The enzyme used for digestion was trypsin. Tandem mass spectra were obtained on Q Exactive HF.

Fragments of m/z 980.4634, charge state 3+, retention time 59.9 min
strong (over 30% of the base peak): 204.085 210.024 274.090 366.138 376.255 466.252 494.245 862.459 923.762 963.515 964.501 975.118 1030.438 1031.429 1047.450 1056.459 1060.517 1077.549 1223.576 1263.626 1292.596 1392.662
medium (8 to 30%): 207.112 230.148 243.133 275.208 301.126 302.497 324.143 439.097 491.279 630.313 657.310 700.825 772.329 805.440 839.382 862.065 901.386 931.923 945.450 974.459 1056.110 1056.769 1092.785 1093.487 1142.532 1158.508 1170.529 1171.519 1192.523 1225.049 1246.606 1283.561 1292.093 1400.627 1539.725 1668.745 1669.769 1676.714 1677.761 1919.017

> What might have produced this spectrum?
VAWHYDEEKIEFEWNTGTNVDTKK
How sure: secure, 99%
Could also be: none close

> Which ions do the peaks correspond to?
230.15 = TK internal, 243.13 = IE internal, 275.21 = y2+, 301.13 = HY internal, 324.14 = WH internal, 376.26 = y3+, 466.25 = a4+, 491.28 = y4+, 494.25 = b4+, 657.31 = b5+, 700.83 = b11++, 772.33 = b6+, 805.44 = y7+, 862.46 = y8+, 901.39 = b7+, 923.76 = y22+++, 931.92 = b14++, 963.52 = y9+, 974.46 = prec-H2O+++, 1030.44 = b8+, 1060.52 = y10-NH3+, 1077.55 = y10+, 1158.51 = b9+, 1223.58 = y20++, 1225.05 = b20++, 1246.61 = y11-NH3+, 1263.63 = y11+, 1292.09 = y21++, 1392.66 = y12+, 1400.63 = b11+, 1539.73 = y13+